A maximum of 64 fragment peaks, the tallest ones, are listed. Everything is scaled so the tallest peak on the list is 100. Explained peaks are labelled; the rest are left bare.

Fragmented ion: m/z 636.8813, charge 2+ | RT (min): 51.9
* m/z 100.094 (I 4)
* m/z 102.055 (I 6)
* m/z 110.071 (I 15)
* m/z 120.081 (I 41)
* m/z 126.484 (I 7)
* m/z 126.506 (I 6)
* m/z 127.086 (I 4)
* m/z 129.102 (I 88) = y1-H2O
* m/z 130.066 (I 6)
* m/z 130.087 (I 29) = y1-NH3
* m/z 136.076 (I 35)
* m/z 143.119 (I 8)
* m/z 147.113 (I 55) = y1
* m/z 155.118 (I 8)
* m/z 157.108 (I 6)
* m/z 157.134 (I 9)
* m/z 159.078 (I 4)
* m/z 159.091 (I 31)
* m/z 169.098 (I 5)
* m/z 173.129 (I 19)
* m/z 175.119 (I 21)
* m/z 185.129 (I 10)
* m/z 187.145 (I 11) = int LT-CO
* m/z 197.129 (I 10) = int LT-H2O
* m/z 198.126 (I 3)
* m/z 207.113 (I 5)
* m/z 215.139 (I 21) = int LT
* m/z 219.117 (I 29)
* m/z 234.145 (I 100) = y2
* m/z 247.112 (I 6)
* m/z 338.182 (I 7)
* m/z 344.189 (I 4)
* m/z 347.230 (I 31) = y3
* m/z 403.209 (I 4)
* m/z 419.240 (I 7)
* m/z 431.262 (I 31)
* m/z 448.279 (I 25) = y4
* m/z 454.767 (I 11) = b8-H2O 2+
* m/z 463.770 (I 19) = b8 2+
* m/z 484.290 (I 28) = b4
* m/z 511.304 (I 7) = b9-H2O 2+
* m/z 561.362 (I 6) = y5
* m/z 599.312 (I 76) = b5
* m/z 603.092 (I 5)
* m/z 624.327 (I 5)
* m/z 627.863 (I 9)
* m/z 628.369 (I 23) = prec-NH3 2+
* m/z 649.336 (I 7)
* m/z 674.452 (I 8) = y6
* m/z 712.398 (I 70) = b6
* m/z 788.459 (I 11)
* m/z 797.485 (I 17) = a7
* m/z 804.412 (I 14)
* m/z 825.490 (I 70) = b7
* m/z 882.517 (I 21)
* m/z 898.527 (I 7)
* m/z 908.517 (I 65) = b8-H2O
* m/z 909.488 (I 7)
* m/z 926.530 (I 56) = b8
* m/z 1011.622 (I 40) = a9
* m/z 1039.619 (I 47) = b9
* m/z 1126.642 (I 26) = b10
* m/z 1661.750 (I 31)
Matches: {"RIVDDILTLSK": "99%"}
Modifications: none
Theoretical neutral mass: 1271.7449 Da
Precursor mass error: +2.5 ppm
Intensity explained: 67%
Bond coverage: 7 of 10
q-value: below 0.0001
Species: Sordaria macrospora
Order not fixed by the main ion series: R1-D4

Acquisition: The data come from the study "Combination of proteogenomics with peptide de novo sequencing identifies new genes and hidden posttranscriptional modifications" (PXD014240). The sample originates from Sordaria macrospora. The protein sample was treated with trypsin for digestion.